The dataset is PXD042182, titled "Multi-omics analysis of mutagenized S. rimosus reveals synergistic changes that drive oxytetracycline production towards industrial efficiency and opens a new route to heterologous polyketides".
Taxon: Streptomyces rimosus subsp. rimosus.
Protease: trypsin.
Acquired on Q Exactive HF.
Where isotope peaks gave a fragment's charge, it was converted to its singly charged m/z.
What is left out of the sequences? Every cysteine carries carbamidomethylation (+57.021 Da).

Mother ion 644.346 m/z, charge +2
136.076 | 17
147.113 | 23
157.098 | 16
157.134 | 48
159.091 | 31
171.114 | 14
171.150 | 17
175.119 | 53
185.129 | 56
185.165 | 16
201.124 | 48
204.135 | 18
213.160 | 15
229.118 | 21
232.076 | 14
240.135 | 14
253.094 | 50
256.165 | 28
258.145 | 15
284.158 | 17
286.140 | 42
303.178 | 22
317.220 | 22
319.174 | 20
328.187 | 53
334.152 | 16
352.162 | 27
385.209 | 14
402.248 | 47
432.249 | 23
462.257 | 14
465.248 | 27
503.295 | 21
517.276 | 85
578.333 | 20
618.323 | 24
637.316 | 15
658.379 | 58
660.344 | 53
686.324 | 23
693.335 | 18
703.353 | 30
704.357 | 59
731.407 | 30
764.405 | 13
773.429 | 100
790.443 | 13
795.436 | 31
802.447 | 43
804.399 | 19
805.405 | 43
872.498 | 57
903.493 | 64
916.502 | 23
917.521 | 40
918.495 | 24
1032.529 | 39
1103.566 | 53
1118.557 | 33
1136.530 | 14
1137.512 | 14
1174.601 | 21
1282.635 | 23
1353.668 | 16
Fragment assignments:
y1+	175.12
y3+	319.17
y6+	660.34
y7+	773.43
y8+	872.50
y9+	1032.53
y10+	1103.57
y11+	1174.60
b2+	185.13
b3+	256.17
a2+	157.13
Call: IAACVLNQVGSR (99%)
PTMs: only the fixed ones
Molecular formula: C53H94N18O17S
Monoisotopic mass: 1286.6765 Da
Cleavages seen: 8 of 11
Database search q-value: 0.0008
From protein: Hydrogenobyrinate a,c-diamide synthase (cobB1, A0ABY3YWY3)
Taxon: Streptomyces rimosus